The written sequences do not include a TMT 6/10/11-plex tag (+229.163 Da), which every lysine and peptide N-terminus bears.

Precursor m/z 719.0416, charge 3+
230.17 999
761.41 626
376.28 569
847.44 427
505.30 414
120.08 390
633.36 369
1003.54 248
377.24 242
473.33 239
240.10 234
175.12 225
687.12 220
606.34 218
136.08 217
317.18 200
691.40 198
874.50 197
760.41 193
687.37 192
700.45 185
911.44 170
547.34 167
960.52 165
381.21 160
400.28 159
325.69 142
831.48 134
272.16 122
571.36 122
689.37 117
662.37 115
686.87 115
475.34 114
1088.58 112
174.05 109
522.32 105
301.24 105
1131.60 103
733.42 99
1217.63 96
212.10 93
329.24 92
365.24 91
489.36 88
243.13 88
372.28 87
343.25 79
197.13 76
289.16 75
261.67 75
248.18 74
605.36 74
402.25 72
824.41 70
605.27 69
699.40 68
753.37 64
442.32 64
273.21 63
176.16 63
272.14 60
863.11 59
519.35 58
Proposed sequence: FQQQLEQLSAM[+15.9949]GFLNR
Confidence: 99%
Modifications: oxidation on M11 | Precursor mass error: -3.0 ppm | Cleavages seen: 14 of 15 | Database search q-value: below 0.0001 | From protein: Ubiquilin 1 (UBQLN1, F7BRQ1) | Observed mass: 2154.103 Da
Interpreted peaks: y1 at 175.12; y2 at 289.16; y3 at 402.25; y5 at 606.34; y6 at 753.37; y7 at 824.41; y8 at 911.44; b1 at 377.24; b2 at 505.30; b3 at 633.36; b4 at 761.41; b5 at 874.50; b6 at 1003.54; b7 at 1131.60; y2-17 at 272.14; y6-64 at 689.37; y7-64 at 760.41; y8-64 at 847.44; y9-64 at 960.52; y10-64 at 1088.58; y11-64 at 1217.63; a3 at 605.36; a4 at 733.42; internal LSA at 272.16; immonium F at 120.08; whole tag at 230.17

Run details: The analysed material came from Equus caballus. The sample: strain: Warmblood; material: gluteus medius muscle; mixed groups: myofibrillar myopathy and control horses in one TMT10 set; extract: RIPA buffer protein extract, tryptic peptides. The protein sample was treated with trypsin for digestion. What were the spectra measured on? Q Exactive HF.